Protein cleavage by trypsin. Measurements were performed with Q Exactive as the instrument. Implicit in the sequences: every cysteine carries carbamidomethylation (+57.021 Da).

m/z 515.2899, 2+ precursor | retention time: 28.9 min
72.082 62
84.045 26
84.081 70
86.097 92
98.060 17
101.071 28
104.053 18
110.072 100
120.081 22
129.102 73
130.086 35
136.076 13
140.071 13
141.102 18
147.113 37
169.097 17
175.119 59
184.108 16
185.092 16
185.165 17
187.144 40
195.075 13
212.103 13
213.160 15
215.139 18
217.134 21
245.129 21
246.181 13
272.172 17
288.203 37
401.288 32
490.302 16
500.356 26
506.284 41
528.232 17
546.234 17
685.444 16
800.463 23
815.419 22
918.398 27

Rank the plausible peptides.
QTDGQVLLR
P(correct): 99%

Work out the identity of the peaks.
86.097 is immonium L/I; 72.082 is immonium V; 175.119 is y1; 506.284 is precursor-H2O²⁺; 288.203 is y2; 401.288 is y3; 101.071 is a1; 500.356 is y4; 84.045 is immonium Q-NH3; 800.463 is y7; 212.103 is b2-H2O

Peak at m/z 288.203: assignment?
It is y2 at m/z 288.203: the last 2 residues (LR), charge 1+.

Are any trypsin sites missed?
Zero missed sites.

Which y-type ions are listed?
y1, y2, y3, y4 and y7.

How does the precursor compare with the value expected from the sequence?
Against the calculated m/z of 515.2880, the error is +3.7 ppm.